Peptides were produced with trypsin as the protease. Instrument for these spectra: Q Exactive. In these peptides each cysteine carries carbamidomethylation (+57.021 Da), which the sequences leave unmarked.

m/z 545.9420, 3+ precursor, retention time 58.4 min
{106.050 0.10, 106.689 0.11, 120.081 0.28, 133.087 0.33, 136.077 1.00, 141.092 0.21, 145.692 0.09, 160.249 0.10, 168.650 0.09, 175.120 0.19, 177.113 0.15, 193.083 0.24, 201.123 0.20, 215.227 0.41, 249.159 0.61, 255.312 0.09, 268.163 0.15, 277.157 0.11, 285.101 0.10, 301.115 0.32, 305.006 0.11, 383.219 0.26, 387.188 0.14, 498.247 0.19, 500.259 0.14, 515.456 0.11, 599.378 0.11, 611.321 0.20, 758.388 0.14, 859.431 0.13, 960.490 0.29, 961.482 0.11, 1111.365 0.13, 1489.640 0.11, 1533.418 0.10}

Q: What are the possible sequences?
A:
  YLANDVTTFLDAHR (99%)

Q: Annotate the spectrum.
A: 120.081 immonium F, 136.077 immonium Y, 175.120 y1, 201.123 internal VT, 249.159 a2, 277.157 b2, 301.115 internal AND, 383.219 y3, 498.247 y4, 611.321 y5, 758.388 y6, 859.431 y7, 960.490 y8

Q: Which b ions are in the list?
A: b2.